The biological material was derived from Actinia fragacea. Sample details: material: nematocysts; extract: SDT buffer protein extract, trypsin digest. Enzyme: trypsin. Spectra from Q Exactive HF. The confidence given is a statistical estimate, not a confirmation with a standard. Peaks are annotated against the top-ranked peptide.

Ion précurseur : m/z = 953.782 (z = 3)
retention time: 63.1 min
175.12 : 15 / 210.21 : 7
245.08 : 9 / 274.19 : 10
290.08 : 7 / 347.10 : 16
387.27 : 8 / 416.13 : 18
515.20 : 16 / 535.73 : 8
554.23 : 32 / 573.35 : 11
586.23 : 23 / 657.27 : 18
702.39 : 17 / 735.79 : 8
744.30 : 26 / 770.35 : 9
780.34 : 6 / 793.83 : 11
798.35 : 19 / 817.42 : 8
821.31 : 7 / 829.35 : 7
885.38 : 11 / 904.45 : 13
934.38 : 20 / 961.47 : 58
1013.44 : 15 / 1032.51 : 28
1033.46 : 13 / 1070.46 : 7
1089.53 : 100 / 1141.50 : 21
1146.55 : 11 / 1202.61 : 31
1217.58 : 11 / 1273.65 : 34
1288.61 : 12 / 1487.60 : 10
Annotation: 1089.53 (y10), 961.47 (y8), 1273.65 (y12), 554.23 (b5), 1202.61 (y11), 1032.51 (y9), 744.30 (b14^2), 1141.50 (b11), 798.35 (b7), 702.39 (y5), 347.10 (internal C[Carbamidomethyl]EG), 1013.44 (b9), 175.12 (y1), 904.45 (y7), 573.35 (y4), 793.83 (b15^2), 885.38 (b8), 274.19 (y2), 1487.60 (b14), 770.35 (a7), 245.08 (internal N[Deamidated]E), 817.42 (y6), 535.73 (b10^2), 735.79 (b14-17^2), 387.27 (y3), 829.35 (b16^2), 290.08 (internal C[Carbamidomethyl]E), 1070.46 (b10), 780.34 (b7-18)
Likeliest peptide: HSTNNPFSQGAC[Carbamidomethyl]EGVALGAGSN[Deamidated]EWIVR (0.99)
Mods: carbamidomethylation on C12 and deamidation on N22
Chemical formula: C121H183N37O42S
Bonds covered: 19 of 26
Source protein: EH domain-containing protein 3-like (LOC116288121, A0A6P8H2U9)
Measured neutral mass: 2858.324 Da
Order not shown by the fragments: H1-N5, P6-F7, C12-G14